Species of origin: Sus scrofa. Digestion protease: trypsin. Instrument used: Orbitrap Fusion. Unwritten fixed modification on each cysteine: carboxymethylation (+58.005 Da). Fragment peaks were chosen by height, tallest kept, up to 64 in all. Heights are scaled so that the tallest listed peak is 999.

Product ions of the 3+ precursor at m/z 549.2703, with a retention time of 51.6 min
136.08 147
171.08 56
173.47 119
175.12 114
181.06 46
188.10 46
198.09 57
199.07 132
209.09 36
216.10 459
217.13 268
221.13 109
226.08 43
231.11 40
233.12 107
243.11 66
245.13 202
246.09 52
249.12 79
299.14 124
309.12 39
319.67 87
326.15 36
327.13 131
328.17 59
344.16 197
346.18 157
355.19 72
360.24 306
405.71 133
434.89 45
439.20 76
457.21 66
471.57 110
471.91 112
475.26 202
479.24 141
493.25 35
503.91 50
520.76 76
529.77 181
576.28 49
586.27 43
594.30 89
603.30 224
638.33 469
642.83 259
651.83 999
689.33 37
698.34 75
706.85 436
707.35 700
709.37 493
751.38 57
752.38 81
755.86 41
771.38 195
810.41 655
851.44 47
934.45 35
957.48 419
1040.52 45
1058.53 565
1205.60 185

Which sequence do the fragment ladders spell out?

The precursor ion at m/z 549.2703 carries charge 3+, so its neutral mass is 1644.789 Da.

Series: y; read from: C-terminus; start: water plus a proton (19.018):
y1 175.12: +156.10 = R
y3 360.24: +185.12 = a gap that may be G + K (this step gives no order)
y4 475.26: +115.02 = D
y5 638.33: +163.07 = Y
y6 709.37: +71.04 = A
y7 810.41: +101.04 = T
y8 957.48: +147.07 = F
y9 1058.53: +101.05 = T
y10 1205.60: +147.07 = F
Remaining mass between the last y ion and MH+: 440.20 = an unresolved gap

b ladder, starting at 1.007 for a proton, read from the N-terminus:
b2 216.10: +215.09 = a gap that may be N + T, or Q + S (this step gives no order)
b3 344.16: +128.06 = Q
b(n) 689.33: +345.17 = an unresolved gap

Joining the ladders at b 344.16 and y 1205.60: 97.04 = P

These singly charged ions give only part of the sequence: [gap 215.09]QPFTFTAYD[gap 185.12]R.

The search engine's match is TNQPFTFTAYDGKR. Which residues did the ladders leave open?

215.09: TN, 215.091 by calculation
185.12: GK, 185.116 by calculation
Calculated mass 1644.790 Da; observed 1644.789 Da.

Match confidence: very strong
Peaks accounted for:
- Y immonium, 136.08
- y1, 175.12
- a2, 188.10
- b2-H2O, 198.09
- b2-NH3, 199.07
- b2, 216.10
- internal-PF-CO, 217.13
- internal-FT-CO, 221.13
- internal-FT-H2O, 231.11
- internal-NQ, 243.11
- internal-PF, 245.13
- internal-FT, 249.12
- y5²⁺, 319.67
- b3-H2O, 326.15
- b3-NH3, 327.13
- b3, 344.16
- y6-H2O²⁺, 346.18
- y6²⁺, 355.19
- y3, 360.24
- y7²⁺, 405.71
- y11³⁺, 434.89
- y4, 475.26
- y8²⁺, 479.24
- internal-PFTF, 493.25
- y9-H2O²⁺, 520.76
- y9²⁺, 529.77
- y10-H2O²⁺, 594.30
- y10²⁺, 603.30
- y5, 638.33
- y11-H2O²⁺, 642.83
- y11²⁺, 651.83
- b6, 689.33
- y12-H2O²⁺, 706.85
- y12-NH3²⁺, 707.35
- y6, 709.37
- y7, 810.41
- y8, 957.48
- y9-H2O, 1040.52
- y9, 1058.53
- y10, 1205.60